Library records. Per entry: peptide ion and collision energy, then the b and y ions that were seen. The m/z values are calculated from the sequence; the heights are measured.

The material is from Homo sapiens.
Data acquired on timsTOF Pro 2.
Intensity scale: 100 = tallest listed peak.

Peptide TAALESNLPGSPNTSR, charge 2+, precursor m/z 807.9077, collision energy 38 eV
[244.129,4] [b3]  [262.151,47] [y2]
[486.256,32] [b5]  [574.294,33] [y5]
[687.331,31] [b7]  [800.415,59] [b8]
[815.401,100] [y8]  [928.485,38] [y9]
[1129.560,37] [y11]  [1138.574,35] [b12]

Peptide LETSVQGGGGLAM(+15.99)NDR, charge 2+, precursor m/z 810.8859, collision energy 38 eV
[344.182,88] [b3]  [658.341,75] [b6]
[849.388,100] [y8]  [886.427,92] [b10]
[963.431,52] [y10]  [999.511,87] [b11]
[1070.548,50] [b12]  [1091.490,48] [y11]
[1277.590,47] [y13]  [1378.638,61] [y14]

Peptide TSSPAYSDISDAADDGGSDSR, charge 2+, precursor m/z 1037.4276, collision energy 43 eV
[607.272,74] [b6]  [693.280,65] [y7]
[694.304,68] [b7]  [808.307,56] [y8]
[879.344,86] [y9]  [950.381,68] [y10]
[1065.408,59] [y11]  [1152.440,100] [y12]
[1265.524,26] [y13]  [1266.548,45] [b13]
[1467.583,32] [y15]

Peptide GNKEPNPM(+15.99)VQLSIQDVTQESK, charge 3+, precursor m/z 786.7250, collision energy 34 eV
[442.700,12] [b8(2+)]  [492.234,36] [b9(2+)]
[592.294,60] [y5]  [612.806,52] [b11(2+)]
[640.305,60] [b6]  [656.322,100] [b12(2+)]
[691.362,41] [y6]  [712.864,15] [b13(2+)]
[834.406,65] [b15(2+)]  [859.935,65] [y15(2+)]
[883.941,62] [b16(2+)]  [884.393,40] [b8]
[934.448,29] [y8]  [934.465,51] [b17(2+)]
[965.483,63] [y17(2+)]  [1030.004,67] [y18(2+)]
[1047.532,38] [y9]  [1111.520,47] [b10]
[1134.564,52] [y10]  [1247.648,39] [y11]

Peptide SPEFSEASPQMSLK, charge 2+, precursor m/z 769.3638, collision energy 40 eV
[314.135,62] [b3]  [347.229,44] [y3]
[461.203,22] [b4]  [478.269,37] [y4]
[548.235,17] [b5]  [677.278,47] [b6]
[703.381,100] [y6]  [748.315,50] [b7]
[790.413,48] [y7]  [835.347,37] [b8]
[861.450,47] [y8]  [990.492,40] [y9]
[1077.525,25] [y10]  [1224.593,50] [y11]
[1353.635,15] [y12]

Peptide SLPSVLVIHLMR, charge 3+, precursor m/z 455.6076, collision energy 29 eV
[335.197,74] [y5(2+)]  [419.243,59] [y3]
[490.807,84] [y8(2+)]  [534.323,60] [y9(2+)]
[556.302,100] [y4]  [582.850,47] [y10(2+)]
[669.386,50] [y5]  [768.455,89] [y6]
[881.539,83] [y7]  [980.607,46] [y8]
[1067.639,17] [y9]

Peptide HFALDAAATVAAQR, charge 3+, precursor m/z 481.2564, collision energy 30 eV
[285.135,26] [b2]  [303.178,34] [y2]
[356.172,22] [b3]  [363.682,48] [b7(2+)]
[374.215,46] [y3]  [445.252,59] [y4]
[469.256,42] [b4]  [544.320,80] [y5]
[570.296,32] [b12(2+)]  [584.283,100] [b5]
[645.368,62] [y6]  [655.320,60] [b6]
[716.405,63] [y7]  [726.357,38] [b7]
[787.442,34] [y8]  [797.394,47] [b8]
[858.479,16] [y9]

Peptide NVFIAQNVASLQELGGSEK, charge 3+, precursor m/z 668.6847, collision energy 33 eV
[361.187,96] [b3]  [363.187,84] [y3]
[474.271,53] [b4]  [477.230,83] [y5]
[524.269,100] [y10(2+)]  [545.308,54] [b5]
[590.314,54] [y6]  [673.367,63] [b6]
[719.357,60] [y7]  [787.410,30] [b7]
[822.434,48] [y16(2+)]  [847.416,44] [y8]
[886.478,32] [b8]  [895.968,38] [y17(2+)]
[960.500,41] [y9]  [1047.532,55] [y10]
[1118.569,44] [y11]  [1217.637,16] [y12]

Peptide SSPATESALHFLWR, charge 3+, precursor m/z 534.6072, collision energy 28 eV
[361.198,52] [y2]  [474.282,52] [y3]
[579.806,71] [y9(2+)]  [621.351,68] [y4]
[630.330,22] [y10(2+)]  [665.849,56] [y11(2+)]
[714.351,100] [b13(2+)]  [714.375,68] [y12(2+)]
[758.410,56] [y5]  [871.494,56] [y6]
[1029.563,45] [y8]  [1259.653,49] [y10]

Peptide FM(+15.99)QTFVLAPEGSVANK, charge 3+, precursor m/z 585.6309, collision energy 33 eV
[261.156,34] [y2]  [295.111,58] [b2]
[332.193,40] [y3]  [401.209,100] [y8(2+)]
[423.170,46] [b3]  [431.261,48] [y4]
[436.727,27] [y9(2+)]  [518.293,34] [y5]
[524.217,61] [b4]  [575.315,32] [y6]
[671.286,28] [b5]  [704.357,44] [y7]
[770.354,28] [b6]  [801.410,83] [y8]
[804.409,17] [y15(2+)]  [872.447,24] [y9]
[883.438,40] [b7]  [954.475,25] [b8]

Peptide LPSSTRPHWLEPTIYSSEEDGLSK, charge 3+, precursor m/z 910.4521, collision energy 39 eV
[404.250,47] [y4]  [588.320,57] [b10(2+)]
[642.357,40] [b6]  [648.320,29] [y6]
[652.841,63] [b11(2+)]  [713.341,58] [y13(2+)]
[777.362,51] [y7]  [777.862,45] [y14(2+)]
[808.433,46] [b14(2+)]  [876.469,49] [b8]
[933.481,52] [b16(2+)]  [951.427,45] [y9]
[1062.548,34] [b9]  [1114.490,100] [y10]
[1175.632,50] [b10]  [1227.574,46] [y11]
[1308.632,32] [y23(2+)]  [1328.622,48] [y12]
[1425.674,41] [y13]

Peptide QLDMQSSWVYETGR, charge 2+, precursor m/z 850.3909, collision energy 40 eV
[333.188,100] [y3]  [357.177,51] [b3]
[462.231,61] [y4]  [488.217,57] [b4]
[616.276,72] [b5]  [625.294,91] [y5]
[724.362,35] [y6]  [790.340,37] [b7]
[910.442,33] [y7]  [997.474,87] [y8]
[1075.488,33] [b9]  [1084.506,45] [y9]
[1212.564,40] [y10]  [1343.605,23] [y11]